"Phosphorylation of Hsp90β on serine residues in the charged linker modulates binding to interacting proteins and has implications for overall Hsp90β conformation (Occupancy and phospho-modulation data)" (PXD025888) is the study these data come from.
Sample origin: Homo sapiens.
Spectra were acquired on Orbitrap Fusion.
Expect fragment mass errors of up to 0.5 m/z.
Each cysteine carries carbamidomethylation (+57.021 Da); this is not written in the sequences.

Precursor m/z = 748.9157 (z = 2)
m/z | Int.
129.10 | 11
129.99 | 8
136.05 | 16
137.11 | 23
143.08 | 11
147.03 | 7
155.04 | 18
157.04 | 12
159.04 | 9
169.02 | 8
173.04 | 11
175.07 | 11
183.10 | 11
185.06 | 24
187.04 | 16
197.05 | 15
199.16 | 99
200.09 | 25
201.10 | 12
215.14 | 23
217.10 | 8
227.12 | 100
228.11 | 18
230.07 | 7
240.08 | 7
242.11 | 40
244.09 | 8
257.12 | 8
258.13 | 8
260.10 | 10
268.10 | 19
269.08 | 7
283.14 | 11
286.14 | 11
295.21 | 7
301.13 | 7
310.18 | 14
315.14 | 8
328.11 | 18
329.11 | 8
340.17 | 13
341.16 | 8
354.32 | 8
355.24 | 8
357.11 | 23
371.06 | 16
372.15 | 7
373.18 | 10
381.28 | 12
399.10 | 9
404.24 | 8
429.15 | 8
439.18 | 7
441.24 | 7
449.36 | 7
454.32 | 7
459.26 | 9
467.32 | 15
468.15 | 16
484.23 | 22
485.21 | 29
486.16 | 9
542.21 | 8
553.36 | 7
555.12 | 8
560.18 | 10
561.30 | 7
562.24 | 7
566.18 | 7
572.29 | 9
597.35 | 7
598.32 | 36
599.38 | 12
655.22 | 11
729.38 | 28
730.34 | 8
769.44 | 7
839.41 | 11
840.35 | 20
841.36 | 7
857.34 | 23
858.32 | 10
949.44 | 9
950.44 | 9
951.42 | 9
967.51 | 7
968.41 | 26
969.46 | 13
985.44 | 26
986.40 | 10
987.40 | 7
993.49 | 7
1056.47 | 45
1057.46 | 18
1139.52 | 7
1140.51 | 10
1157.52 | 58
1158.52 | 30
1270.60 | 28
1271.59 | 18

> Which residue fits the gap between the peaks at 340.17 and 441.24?
They sit 101.07 apart, and that matches threonine (T) (residue mass 101.05).

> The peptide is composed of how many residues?
Residues: 13.

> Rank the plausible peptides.
LLLTAQQMLQDSK(+8.01), 99%

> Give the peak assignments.
  155.04 y1 +K(+8.01)
  242.11 y2 +S
  357.11 y3 +D
  485.21 y4 +Q
  598.32 y5 +L
  729.38 y6 +M
  857.34 y7 +Q
  429.15 y7++
  985.44 y8 +Q
  1056.47 y9 +A
  1157.52 y10 +T
  1270.60 y11 +L
  227.12 b2 +LL
  340.17 b3 +L
  441.24 b4 +T
  137.11 y1-H2O
  468.15 y4-NH3
  839.41 y7-H2O
  840.35 y7-NH3
  967.51 y8-H2O
  968.41 y8-NH3
  1139.52 y10-H2O
  199.16 a2
  484.23 a5 or y8-H2O++
  1140.51 b10 or y10-NH3
  486.16 y4 isotope
  599.38 y5 isotope
  730.34 y6 isotope
  841.36 y7-NH3 isotope
  858.32 y7 isotope
  969.46 y8-NH3 isotope
  986.40 y8 isotope
  1057.46 y9 isotope
  1158.52 y10 isotope
  1271.59 y11 isotope

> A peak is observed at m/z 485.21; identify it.
What appears at m/z 485.21 is y4, namely the last 4 residues (QDSK), charge 1+.

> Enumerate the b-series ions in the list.
b2, b3 and b4.

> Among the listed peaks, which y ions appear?
y1, y2, y3, y4, y5, y6, y7, y8, y9, y10 and y11.